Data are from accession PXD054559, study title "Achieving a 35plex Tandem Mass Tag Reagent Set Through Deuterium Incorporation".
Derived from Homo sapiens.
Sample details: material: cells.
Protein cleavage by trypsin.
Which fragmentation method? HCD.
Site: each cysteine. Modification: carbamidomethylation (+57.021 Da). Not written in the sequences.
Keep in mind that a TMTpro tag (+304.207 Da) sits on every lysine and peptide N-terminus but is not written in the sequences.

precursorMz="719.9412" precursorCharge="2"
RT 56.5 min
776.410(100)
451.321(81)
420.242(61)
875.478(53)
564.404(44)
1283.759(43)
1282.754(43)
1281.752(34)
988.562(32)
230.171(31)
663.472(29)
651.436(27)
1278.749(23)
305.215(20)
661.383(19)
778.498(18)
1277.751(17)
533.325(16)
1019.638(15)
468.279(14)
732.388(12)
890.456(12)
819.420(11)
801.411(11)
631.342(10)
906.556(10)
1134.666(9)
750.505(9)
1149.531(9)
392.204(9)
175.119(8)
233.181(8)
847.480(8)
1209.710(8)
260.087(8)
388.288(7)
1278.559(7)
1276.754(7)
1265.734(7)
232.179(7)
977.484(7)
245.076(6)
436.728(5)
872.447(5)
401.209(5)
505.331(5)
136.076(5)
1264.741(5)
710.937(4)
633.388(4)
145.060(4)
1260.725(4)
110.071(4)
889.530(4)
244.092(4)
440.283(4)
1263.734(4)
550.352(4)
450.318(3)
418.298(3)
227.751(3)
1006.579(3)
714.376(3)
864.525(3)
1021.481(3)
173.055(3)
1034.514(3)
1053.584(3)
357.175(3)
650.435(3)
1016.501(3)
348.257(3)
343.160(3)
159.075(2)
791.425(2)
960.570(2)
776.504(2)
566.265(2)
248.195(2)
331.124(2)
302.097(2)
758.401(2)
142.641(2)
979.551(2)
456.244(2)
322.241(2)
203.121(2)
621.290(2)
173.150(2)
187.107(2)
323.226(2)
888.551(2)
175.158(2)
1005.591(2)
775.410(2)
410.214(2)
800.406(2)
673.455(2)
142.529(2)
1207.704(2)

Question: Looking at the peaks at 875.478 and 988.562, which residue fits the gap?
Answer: Gap 113.084: leucine or isoleucine (L/I), residue mass 113.084.

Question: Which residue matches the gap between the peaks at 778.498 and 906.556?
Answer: The gap is 128.058, which matches glutamine (Q), residue mass 128.059.

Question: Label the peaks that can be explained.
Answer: 451.321 y1 +K | 564.404 y2 +L | 663.472 y3 +V | 778.498 y4 +D | 906.556 y5 +Q | 1019.638 y6 +L | 420.242 b1 +D | 533.325 b2 +L | 661.383 b3 +Q | 776.410 b4 +D | 875.478 b5 +V | 988.562 b6 +L | 888.551 y5-H2O | 889.530 y5-NH3 | 758.401 b4-H2O | 505.331 a2 | 633.388 a3 | 847.480 a5 | 960.570 a6 | 710.937 precursor-H2O^2+ | 244.092 int QD | 343.160 int QDV | 357.175 int LQD | 456.244 int LQDV | 305.215 intact tag

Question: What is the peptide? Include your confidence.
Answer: DLQDVLK
Estimated confidence: 90%
Alternative assignments: DLQDVIK (prob. 10%)
Apparently also in the isolation window: YYTSASGDEMVSLK, 3+, precursor 720.38. Ions: 631.342 b2 | 651.436 y3 | 732.388 b3 | 750.505 y4 | 819.420 b4 | 890.456 b5 | 977.484 b6 | 1034.514 b7 | 1149.531 b8